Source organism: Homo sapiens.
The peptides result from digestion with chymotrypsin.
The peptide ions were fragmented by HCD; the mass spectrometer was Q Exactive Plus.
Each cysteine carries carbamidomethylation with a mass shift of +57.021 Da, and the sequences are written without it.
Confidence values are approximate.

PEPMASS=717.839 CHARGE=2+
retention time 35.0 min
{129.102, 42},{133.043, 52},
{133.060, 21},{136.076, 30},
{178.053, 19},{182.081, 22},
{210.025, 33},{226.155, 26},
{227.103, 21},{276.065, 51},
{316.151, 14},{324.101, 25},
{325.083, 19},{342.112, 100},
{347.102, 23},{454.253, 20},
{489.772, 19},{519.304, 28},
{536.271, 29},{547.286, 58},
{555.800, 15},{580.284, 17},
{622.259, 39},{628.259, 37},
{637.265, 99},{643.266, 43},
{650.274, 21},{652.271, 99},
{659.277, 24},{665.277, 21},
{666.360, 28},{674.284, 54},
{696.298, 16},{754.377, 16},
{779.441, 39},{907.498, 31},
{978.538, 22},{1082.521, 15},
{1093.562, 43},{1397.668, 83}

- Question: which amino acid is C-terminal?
  Y, that is, tyrosine.

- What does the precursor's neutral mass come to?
  First m/z − 1.00728, then × 2: 1433.663 Da.

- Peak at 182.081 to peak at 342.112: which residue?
  The step is 160.031; cysteine (C) with carbamidomethylation has residue mass 160.031 and matches it.

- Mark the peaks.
  182.08 (y1), 342.11 (y2), 666.36 (b6), 779.44 (b7), 907.50 (b8), 454.25 (b8^2+), 978.54 (b9), 489.77 (b9^2+), 1093.56 (b10), 547.29 (b10^2+), 324.10 (y2-H2O), 519.30 (b5-H2O), 347.10 (int AN[Deamidated]C), 133.04 (Imm-C(cam)), 136.08 (Imm-Y)

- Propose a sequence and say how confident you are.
  TGIKHELQAN[Deamidated]CY
Certainty: high, 99%
Runners-up: n/a

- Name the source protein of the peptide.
  Cofilin-1 (CFL1, P23528), residues 129 to 140.

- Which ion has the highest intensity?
  Identity of m/z 342.112: y2 - the last 2 residues (CY), charge 1+.